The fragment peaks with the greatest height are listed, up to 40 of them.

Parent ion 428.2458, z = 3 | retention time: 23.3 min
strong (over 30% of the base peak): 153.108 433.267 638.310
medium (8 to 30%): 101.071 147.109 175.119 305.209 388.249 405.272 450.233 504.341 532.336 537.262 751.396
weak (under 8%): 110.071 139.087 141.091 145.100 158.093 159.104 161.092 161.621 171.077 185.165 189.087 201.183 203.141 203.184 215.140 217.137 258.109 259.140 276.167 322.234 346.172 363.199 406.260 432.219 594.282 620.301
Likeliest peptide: [iTRAQ8plex]-QVITSSSTR
Assignment confidence: high, 99%
Modifications: an iTRAQ 8-plex tag on the N-terminus
Elemental formula: C46[13C]7H95N16[15N]O19
Monoisotopic mass: 1281.7195 Da
Mass error: -3.1 ppm
Share of listed intensity explained: 69%
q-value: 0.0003
Order not shown by the fragments: none
Labelled peaks: 101.071 (Q immonium); 158.093 (y(1)-NH3); 161.092 (int TS-CO); 171.077 (int TS-H2O); 175.119 (y(1)); 189.087 (int TS); 215.140 (int IT); 259.140 (y(2)-NH3); 276.167 (y(2)); 346.172 (y(3)-NH3); 363.199 (y(3)); 405.272 (a(1)); 432.219 (y(4)-H2O); 433.267 (b(1)); 450.233 (y(4)); 504.341 (a(2)); 532.336 (b(2)); 537.262 (y(5)); 620.301 (y(6)-H2O); 638.310 (y(6)); 751.396 (y(7))

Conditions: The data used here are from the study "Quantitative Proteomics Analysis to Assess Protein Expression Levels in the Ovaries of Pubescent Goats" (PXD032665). Organism of origin: Capra hircus. Sample conditions: strain: Anhui white goat; material: ovary; itraq mix: prepubertal and pubertal ovaries. Digestion was done with trypsin. The data come from Q Exactive HF.